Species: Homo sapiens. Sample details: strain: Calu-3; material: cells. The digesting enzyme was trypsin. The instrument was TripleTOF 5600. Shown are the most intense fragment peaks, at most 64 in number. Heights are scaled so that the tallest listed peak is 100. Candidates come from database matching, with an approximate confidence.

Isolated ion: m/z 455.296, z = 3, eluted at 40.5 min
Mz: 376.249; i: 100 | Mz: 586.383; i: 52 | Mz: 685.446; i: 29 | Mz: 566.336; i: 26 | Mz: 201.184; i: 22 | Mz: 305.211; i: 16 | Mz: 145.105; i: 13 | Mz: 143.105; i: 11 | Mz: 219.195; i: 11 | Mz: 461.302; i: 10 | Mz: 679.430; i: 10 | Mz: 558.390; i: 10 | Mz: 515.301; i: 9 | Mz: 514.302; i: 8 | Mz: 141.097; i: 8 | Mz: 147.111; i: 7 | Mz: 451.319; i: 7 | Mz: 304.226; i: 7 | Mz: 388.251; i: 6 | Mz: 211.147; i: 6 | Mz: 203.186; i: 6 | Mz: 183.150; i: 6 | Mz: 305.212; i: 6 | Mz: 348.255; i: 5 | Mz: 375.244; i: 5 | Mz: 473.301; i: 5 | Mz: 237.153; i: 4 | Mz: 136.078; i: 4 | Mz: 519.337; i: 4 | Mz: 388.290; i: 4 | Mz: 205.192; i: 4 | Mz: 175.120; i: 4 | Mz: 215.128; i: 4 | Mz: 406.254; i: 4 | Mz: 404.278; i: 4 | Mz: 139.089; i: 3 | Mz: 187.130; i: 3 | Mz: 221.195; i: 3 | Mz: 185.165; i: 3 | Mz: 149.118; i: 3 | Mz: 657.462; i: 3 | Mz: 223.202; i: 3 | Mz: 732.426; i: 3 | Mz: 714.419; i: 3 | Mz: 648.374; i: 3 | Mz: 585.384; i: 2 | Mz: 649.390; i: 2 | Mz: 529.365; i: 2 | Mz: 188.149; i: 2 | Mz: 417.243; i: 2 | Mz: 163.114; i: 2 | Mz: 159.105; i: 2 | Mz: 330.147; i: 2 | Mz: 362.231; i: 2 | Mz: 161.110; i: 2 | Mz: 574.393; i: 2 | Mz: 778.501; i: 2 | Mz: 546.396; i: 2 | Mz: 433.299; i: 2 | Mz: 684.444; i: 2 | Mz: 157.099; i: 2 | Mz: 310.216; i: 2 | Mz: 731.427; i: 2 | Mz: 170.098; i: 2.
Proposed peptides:
  (+304.21)-APLVLK(+304.21)D - high
Modifications: an iTRAQ 8-plex tag on the N-terminus and an iTRAQ 8-plex tag on K6
Theoretical neutral mass: 1362.8696 Da
Intensity explained: 49%
Cleavages seen: 5 of 6
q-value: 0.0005
Protein match: Parkinson disease protein 7 (PARK7, Q99497)
Observed mass: 1362.866 Da
Order not fixed by the main ion series: K6-D7
Marked peaks:
Mz: 376.249; i: 100; id: b1 | Mz: 586.383; i: 52; id: b3 | Mz: 685.446; i: 29; id: b4 | Mz: 566.336; i: 26; id: y2 | Mz: 201.184; i: 22; id: ? | Mz: 305.211; i: 16; id: ? | Mz: 145.105; i: 13; id: ? | Mz: 143.105; i: 11; id: ? | Mz: 219.195; i: 11; id: ? | Mz: 461.302; i: 10; id: ? | Mz: 679.430; i: 10; id: y3 | Mz: 558.390; i: 10; id: a3 | Mz: 515.301; i: 9; id: ? | Mz: 514.302; i: 8; id: ? | Mz: 141.097; i: 8; id: ? | Mz: 147.111; i: 7; id: ? | Mz: 451.319; i: 7; id: ? | Mz: 304.226; i: 7; id: ? | Mz: 388.251; i: 6; id: ? | Mz: 211.147; i: 6; id: ? | Mz: 203.186; i: 6; id: ? | Mz: 183.150; i: 6; id: ? | Mz: 305.212; i: 6; id: tag ion | Mz: 348.255; i: 5; id: a1 | Mz: 375.244; i: 5; id: ? | Mz: 473.301; i: 5; id: b2 | Mz: 237.153; i: 4; id: ? | Mz: 136.078; i: 4; id: ? | Mz: 519.337; i: 4; id: ? | Mz: 388.290; i: 4; id: ? | Mz: 205.192; i: 4; id: ? | Mz: 175.120; i: 4; id: ? | Mz: 215.128; i: 4; id: ? | Mz: 406.254; i: 4; id: ? | Mz: 404.278; i: 4; id: ? | Mz: 139.089; i: 3; id: ? | Mz: 187.130; i: 3; id: ? | Mz: 221.195; i: 3; id: ? | Mz: 185.165; i: 3; id: ? | Mz: 149.118; i: 3; id: ? | Mz: 657.462; i: 3; id: a4 | Mz: 223.202; i: 3; id: ? | Mz: 732.426; i: 3; id: ? | Mz: 714.419; i: 3; id: ? | Mz: 648.374; i: 3; id: ? | Mz: 585.384; i: 2; id: ? | Mz: 649.390; i: 2; id: ? | Mz: 529.365; i: 2; id: ? | Mz: 188.149; i: 2; id: ? | Mz: 417.243; i: 2; id: ? | Mz: 163.114; i: 2; id: ? | Mz: 159.105; i: 2; id: ? | Mz: 330.147; i: 2; id: ? | Mz: 362.231; i: 2; id: ? | Mz: 161.110; i: 2; id: ? | Mz: 574.393; i: 2; id: ? | Mz: 778.501; i: 2; id: y4 | Mz: 546.396; i: 2; id: ? | Mz: 433.299; i: 2; id: ? | Mz: 684.444; i: 2; id: ? | Mz: 157.099; i: 2; id: ? | Mz: 310.216; i: 2; id: ? | Mz: 731.427; i: 2; id: ? | Mz: 170.098; i: 2; id: ?.